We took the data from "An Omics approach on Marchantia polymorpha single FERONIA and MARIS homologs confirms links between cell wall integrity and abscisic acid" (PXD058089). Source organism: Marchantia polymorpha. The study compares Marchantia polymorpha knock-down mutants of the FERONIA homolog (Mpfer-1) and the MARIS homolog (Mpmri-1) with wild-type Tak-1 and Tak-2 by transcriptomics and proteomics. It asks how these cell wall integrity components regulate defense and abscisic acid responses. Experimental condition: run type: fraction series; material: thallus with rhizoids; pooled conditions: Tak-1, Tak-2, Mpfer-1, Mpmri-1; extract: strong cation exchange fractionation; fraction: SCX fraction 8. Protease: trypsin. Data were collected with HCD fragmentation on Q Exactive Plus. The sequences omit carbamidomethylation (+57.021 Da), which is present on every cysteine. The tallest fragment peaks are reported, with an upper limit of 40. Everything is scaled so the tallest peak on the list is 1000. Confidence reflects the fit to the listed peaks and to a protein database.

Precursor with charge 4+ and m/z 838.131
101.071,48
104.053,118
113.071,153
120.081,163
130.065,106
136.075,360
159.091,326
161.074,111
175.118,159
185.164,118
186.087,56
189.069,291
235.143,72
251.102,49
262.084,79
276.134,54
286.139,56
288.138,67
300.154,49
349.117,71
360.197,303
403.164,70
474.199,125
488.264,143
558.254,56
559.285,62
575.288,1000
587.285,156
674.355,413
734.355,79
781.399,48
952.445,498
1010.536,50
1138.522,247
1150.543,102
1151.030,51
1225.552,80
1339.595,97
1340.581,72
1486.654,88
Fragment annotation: imm. Q at 101.071 | imm. M at 104.053 | imm. F at 120.081 | imm. Y at 136.075 | imm. W at 159.091 | a2 at 161.074 | y1 at 175.118 | internal QG at 186.087 | b2 at 189.069 | internal M(ox)N at 262.084 | internal FQ at 276.134 | internal VDA at 286.139 | b3 at 288.138 | internal DAL at 300.154 | internal M(ox)NS at 349.117 | y3 at 360.197 | b4 at 403.164 | b5 at 474.199 | y5-NH3 at 558.254 | a6 at 559.285 | y5 at 575.288 | b6 at 587.285 | y6 at 674.355 | b7 at 734.355 | y8 at 952.445 | y9 at 1138.522 | y10 at 1225.552 | y11 at 1339.595
Proposed peptide: GMVDALFQGATGMGTQNAIM(ox)NSWDYVSQGQR
Confidence: 55%
Next best: GMVDALFQGATGM(ox)GTQNAIMNSWDYVSQGQR [45%]
Neutral mass: 3348.495 Da